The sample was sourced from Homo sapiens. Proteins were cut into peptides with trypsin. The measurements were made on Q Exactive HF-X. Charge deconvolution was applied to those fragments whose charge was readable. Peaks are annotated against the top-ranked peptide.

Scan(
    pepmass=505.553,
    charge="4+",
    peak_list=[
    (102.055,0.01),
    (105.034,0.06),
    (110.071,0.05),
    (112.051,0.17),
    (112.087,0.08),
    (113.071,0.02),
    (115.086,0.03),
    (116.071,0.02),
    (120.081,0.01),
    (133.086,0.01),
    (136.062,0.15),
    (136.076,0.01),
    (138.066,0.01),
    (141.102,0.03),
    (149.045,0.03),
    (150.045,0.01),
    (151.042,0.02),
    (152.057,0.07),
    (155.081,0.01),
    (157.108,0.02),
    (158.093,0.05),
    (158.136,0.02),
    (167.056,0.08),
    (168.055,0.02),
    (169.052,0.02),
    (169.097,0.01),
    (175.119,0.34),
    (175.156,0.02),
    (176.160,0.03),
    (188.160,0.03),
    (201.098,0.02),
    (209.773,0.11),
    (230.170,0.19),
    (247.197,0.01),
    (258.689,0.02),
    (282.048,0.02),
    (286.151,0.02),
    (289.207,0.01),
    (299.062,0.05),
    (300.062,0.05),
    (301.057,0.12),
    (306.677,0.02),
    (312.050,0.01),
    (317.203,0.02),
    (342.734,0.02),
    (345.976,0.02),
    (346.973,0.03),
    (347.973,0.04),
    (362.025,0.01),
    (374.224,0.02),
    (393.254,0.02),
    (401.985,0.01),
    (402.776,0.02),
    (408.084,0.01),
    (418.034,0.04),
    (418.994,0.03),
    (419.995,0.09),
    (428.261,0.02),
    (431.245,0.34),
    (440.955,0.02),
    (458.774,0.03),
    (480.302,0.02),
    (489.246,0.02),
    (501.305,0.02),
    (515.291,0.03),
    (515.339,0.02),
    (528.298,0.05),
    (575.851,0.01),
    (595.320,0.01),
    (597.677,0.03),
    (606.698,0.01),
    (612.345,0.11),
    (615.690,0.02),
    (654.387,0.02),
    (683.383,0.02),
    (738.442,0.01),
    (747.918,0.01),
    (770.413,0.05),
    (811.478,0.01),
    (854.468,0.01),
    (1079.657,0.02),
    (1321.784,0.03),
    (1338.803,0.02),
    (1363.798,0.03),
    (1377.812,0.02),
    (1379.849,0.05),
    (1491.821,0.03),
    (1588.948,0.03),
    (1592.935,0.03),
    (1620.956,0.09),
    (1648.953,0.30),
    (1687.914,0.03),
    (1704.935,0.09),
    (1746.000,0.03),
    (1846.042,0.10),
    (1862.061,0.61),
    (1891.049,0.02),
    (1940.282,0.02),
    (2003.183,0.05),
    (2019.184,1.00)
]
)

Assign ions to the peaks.
mz,ion
175.119,y1
428.261,y4
515.291,y5
612.345,y6
306.677,y6++
683.383,y7
770.413,y8
1588.948,y13
317.203,b1
374.224,b2
431.245,b3
528.298,b4
1079.657,b7
1648.953,b13
1746.000,b14
615.690,b15+++
157.108,y1-H2O
158.093,y1-NH3
595.320,y6-NH3
1377.812,y11-NH3
289.207,a1
1620.956,a13
2019.184,precursor
112.087,Imm-R-NH3
230.170,tag ion

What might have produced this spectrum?
(+229.16)-SGGPPPK(+229.16)R(+14.02)SAPSGPVR
Probability: 90%

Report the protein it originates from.
RNA-binding motif protein, X chromosome (RBMX, P38159), residues 157 to 172.

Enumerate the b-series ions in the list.
b1, b2, b3, b4, b7, b13, b14 and b15.

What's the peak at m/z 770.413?
m/z 770.413 is due to y8, that is, the last 8 residues (SAPSGPVR), charge 1+.

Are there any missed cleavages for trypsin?
1, located after K7.